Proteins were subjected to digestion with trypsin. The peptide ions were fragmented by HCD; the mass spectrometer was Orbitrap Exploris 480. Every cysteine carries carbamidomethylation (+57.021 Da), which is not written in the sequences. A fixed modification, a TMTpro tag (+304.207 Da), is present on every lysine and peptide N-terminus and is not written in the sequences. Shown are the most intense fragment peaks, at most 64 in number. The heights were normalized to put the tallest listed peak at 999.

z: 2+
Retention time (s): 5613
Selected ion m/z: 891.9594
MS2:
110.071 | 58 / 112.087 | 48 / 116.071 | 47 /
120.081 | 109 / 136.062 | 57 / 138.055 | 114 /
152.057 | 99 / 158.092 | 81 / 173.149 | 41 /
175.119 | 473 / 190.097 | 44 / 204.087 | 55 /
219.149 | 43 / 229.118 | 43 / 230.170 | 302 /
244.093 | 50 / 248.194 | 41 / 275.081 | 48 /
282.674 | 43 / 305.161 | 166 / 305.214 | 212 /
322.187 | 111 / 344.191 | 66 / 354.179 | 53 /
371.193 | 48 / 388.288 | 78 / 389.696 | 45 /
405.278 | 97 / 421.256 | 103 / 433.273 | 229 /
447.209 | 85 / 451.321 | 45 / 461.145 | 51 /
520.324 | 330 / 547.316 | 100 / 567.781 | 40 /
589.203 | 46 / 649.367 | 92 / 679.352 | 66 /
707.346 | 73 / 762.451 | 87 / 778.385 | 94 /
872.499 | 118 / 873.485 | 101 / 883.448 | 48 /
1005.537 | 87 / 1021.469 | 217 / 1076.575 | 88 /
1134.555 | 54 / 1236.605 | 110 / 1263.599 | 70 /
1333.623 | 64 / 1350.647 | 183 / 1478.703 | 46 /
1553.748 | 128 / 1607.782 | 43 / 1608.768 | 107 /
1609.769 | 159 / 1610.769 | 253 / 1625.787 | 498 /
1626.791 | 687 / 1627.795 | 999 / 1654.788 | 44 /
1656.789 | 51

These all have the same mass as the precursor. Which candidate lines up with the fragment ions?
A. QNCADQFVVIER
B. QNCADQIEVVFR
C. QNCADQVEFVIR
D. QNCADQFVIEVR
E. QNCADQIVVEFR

Selected: B, QNCADQIEVVFR.

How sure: almost certain
Ions assigned:
175.119	y1+
520.324	y4+
433.273	b1+
1021.469	b6+
305.214	intact tag
1350.647	y11+
305.161	y2-NH3+
872.499	y7-H2O+
322.187	y2+
1236.605	y10+
120.081	imm F
421.256	y3+
873.485	y7-NH3+
547.316	b2+
405.278	a1+
778.385	b4+
649.367	y5+
1076.575	y9+
762.451	y6+
1005.537	y8+
158.092	y1-NH3+
707.346	b3+
1263.599	b8+
679.352	a3+
1333.623	y11-NH3+
1134.555	b7+
461.145	internal NCAD
244.093	internal DQ
112.087	imm R-NH3
371.193	internal QIE
883.448	precursor-NH3++
275.081	internal NC
229.118	internal EV